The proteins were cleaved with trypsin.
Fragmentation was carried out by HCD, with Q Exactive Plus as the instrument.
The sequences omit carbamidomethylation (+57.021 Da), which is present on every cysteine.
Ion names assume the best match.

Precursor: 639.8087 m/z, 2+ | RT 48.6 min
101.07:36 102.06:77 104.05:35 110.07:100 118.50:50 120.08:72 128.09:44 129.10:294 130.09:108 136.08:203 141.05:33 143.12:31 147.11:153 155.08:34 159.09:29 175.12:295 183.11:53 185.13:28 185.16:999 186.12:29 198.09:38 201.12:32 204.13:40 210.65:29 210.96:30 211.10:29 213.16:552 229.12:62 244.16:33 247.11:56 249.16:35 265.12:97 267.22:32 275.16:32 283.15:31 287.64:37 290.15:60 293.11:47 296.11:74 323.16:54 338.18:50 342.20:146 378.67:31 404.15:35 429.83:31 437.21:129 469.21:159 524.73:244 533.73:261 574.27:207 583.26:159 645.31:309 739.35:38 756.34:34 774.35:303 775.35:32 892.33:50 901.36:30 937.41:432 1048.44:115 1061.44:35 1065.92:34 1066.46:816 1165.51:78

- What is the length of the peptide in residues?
  Length: 10 residues.

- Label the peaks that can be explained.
  185.16 [a2], 1066.46 [y8], 213.16 [b2], 937.41 [y7], 645.31 [y5], 774.35 [y6], 175.12 [y1], 533.73 [y8 2+], 524.73 [y8-H2O 2+], 574.27 [y4], 136.08 [imm Y], 583.26 [y9 2+], 469.21 [y7 2+], 342.20 [b3], 437.21 [y3], 1048.44 [y8-H2O], 110.07 [imm H], 265.12 [int EY-CO], 102.06 [imm E], 120.08 [imm F], 229.12 [int VE], 290.15 [y2], 323.16 [y5 2+], 293.11 [int EY], 756.34 [y6-H2O], 201.12 [int VE-CO], 378.67 [y6-H2O 2+]

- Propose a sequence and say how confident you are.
  LVEYEAHFDR [high]